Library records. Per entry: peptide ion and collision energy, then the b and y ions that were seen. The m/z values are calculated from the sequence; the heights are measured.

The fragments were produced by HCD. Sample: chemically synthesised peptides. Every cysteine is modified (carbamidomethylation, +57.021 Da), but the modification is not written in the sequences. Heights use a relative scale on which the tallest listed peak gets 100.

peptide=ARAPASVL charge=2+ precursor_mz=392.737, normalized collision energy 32
132.10 : 50 y(1)
228.15 : 5 b(2)
231.17 : 6 y(2)
277.66 : 3 b(6)(2+)
299.18 : 10 b(3)
396.24 : 2 b(4)
467.27 : 19 b(5)
554.30 : 100 b(6)
653.37 : 27 b(7)

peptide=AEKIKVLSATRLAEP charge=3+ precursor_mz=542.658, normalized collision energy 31
116.07 : 100 y(1)
201.09 : 15 b(2)
329.18 : 10 b(3)
391.76 : 11 b(7)(2+)
442.27 : 26 b(4)
570.36 : 7 b(5)
599.37 : 9 b(11)(2+)
655.91 : 25 b(12)(2+)
669.43 : 12 b(6)
686.38 : 16 y(6)
691.43 : 35 b(13)(2+)
713.44 : 21 y(13)(2+)
755.95 : 92 b(14)(2+)
757.42 : 19 y(7)
844.45 : 49 y(8)
957.54 : 11 y(9)
1056.60 : 7 y(10)

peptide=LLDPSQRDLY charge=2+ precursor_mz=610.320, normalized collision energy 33
182.08 : 7 y(1)
227.18 : 20 b(2)
295.17 : 1 y(2)
342.20 : 13 b(3)
439.72 : 24 y(7)(2+)
497.24 : 2 y(8)(2+)
566.29 : 3 y(4)
694.35 : 5 y(5)
781.38 : 14 y(6)
878.44 : 100 y(7)
925.47 : 3 b(8)
993.46 : 29 y(8)
1106.55 : 4 y(9)

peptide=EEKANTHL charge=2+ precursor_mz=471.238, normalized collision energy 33
132.10 : 12 y(1)
259.09 : 11 b(2)
269.16 : 71 y(2)
342.20 : 52 y(6)(2+)
370.21 : 22 y(3)
405.69 : 54 b(7)(2+)
406.72 : 9 y(7)(2+)
458.22 : 7 b(4)
484.25 : 35 y(4)
555.29 : 100 y(5)
572.27 : 3 b(5)
673.32 : 10 b(6)
683.38 : 52 y(6)
810.37 : 7 b(7)
812.43 : 7 y(7)

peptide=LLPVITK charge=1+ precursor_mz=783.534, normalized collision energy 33
147.11 : 7 y(1)
227.18 : 10 b(2)
248.16 : 17 y(2)
324.23 : 14 b(3)
361.24 : 27 y(3)
423.30 : 31 b(4)
460.31 : 2 y(4)
536.38 : 8 b(5)
557.37 : 100 y(5)
637.43 : 4 b(6)
670.45 : 5 y(6)

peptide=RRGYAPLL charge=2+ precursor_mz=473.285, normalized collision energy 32
132.10 : 40 y(1)
245.19 : 12 y(2)
267.15 : 6 b(4)(2+)
302.67 : 27 b(5)(2+)
313.21 : 6 b(2)
342.24 : 33 y(3)
351.20 : 100 b(6)(2+)
407.74 : 79 b(7)(2+)
413.28 : 6 y(4)
533.29 : 6 b(4)
576.34 : 10 y(5)
604.33 : 29 b(5)
701.38 : 8 b(6)
814.47 : 8 b(7)

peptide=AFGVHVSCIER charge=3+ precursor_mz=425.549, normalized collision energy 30
175.12 : 22 y(1)
219.11 : 8 b(2)
304.16 : 6 y(2)
417.25 : 7 y(3)
450.72 : 100 y(7)(2+)
500.26 : 7 y(8)(2+)
528.77 : 41 y(9)(2+)
577.28 : 12 y(4)
602.30 : 24 y(10)(2+)
664.31 : 100 y(5)
763.38 : 72 y(6)
900.44 : 18 y(7)

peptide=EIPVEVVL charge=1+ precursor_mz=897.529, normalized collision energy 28
231.17 : 15 y(2)
243.13 : 16 b(2)
340.19 : 15 b(3)
568.30 : 45 b(5)
655.40 : 98 y(6)
667.37 : 100 b(6)
766.43 : 47 b(7)

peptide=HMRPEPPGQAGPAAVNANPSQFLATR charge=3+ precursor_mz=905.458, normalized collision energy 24
579.78 : 29 b(11)(2+)
651.30 : 29 b(5)
663.82 : 57 b(13)(2+)
699.34 : 71 b(14)(2+)
748.88 : 71 b(15)(2+)
778.91 : 14 y(15)(2+)
805.90 : 43 b(16)(2+)
841.41 : 43 b(17)(2+)
898.44 : 43 b(18)(2+)
919.50 : 100 y(8)
1032.53 : 14 y(21)(2+)
1033.54 : 57 y(9)
1101.53 : 14 b(10)
1104.58 : 29 y(10)
1158.55 : 29 b(11)
1218.62 : 71 y(11)
1317.69 : 29 y(12)

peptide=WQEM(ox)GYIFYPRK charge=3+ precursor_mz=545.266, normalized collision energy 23
315.15 : 28 b(2)
355.70 : 17 y(5)(2+)
400.27 : 22 y(3)
412.24 : 6 y(6)(2+)
563.33 : 22 y(4)
595.80 : 11 y(9)(2+)
660.33 : 100 y(10)(2+)
710.40 : 39 y(5)
724.36 : 39 y(11)(2+)
811.31 : 17 b(6)
823.48 : 11 y(6)
924.39 : 6 b(7)

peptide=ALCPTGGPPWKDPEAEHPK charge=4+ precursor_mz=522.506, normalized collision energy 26
147.11 : 1 y(1)
185.13 : 17 b(2)
244.17 : 12 y(2)
291.16 : 3 y(5)(2+)
345.16 : 21 b(3)
381.22 : 3 y(3)
404.20 : 26 y(7)(2+)
461.72 : 3 y(8)(2+)
477.57 : 15 y(12)(3+)
496.58 : 1 y(13)(3+)
510.27 : 5 y(4)
525.76 : 6 y(9)(2+)
581.30 : 16 y(5)
581.62 : 100 y(16)(3+)
618.80 : 7 y(10)(2+)
634.96 : 73 y(17)(3+)
640.81 : 4 b(12)(2+)
657.30 : 24 b(7)
667.33 : 56 y(11)(2+)
710.35 : 3 y(6)
715.86 : 11 y(12)(2+)
744.37 : 4 y(13)(2+)
754.36 : 2 b(8)
772.88 : 19 y(14)(2+)
807.40 : 20 y(7)
823.40 : 16 y(15)(2+)
871.93 : 4 y(16)(2+)
922.43 : 11 y(8)
1050.52 : 3 y(9)

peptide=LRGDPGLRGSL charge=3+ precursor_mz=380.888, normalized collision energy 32
132.10 : 9 y(1)
219.13 : 2 y(2)
221.62 : 10 b(4)(2+)
270.15 : 2 b(5)(2+)
270.19 : 5 b(2)
298.66 : 3 b(6)(2+)
327.21 : 6 b(3)
350.21 : 5 y(7)(2+)
432.26 : 23 y(4)
433.25 : 8 b(8)(2+)
442.24 : 100 b(4)
461.76 : 5 b(9)(2+)
505.28 : 17 b(10)(2+)
514.29 : 1 y(10)(2+)
545.34 : 28 y(5)
596.32 : 17 b(6)
602.36 : 38 y(6)
699.41 : 5 y(7)
709.40 : 2 b(7)

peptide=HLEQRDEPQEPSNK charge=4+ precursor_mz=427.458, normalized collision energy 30
147.11 : 5 y(1)
223.12 : 25 y(4)(2+)
251.15 : 26 b(2)
261.16 : 12 y(2)
332.68 : 1 b(5)(2+)
348.19 : 20 y(3)
380.19 : 4 b(3)
390.19 : 23 b(6)(2+)
445.24 : 71 y(4)
454.71 : 100 b(7)(2+)
503.24 : 23 b(8)(2+)
567.27 : 39 b(9)(2+)
574.28 : 7 y(5)
631.79 : 4 b(10)(2+)
779.38 : 3 b(6)
908.42 : 5 b(7)

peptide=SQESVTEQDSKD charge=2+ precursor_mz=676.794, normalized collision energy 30
216.10 : 100 b(2)
262.14 : 14 y(2)
345.14 : 37 b(3)
349.17 : 18 y(3)
432.17 : 9 b(4)
464.20 : 21 y(4)
592.26 : 15 y(5)
633.28 : 5 y(11)(2+)
721.30 : 18 y(6)
822.35 : 78 y(7)
921.42 : 26 y(8)
1004.42 : 4 b(9)
1008.45 : 54 y(9)
1137.49 : 73 y(10)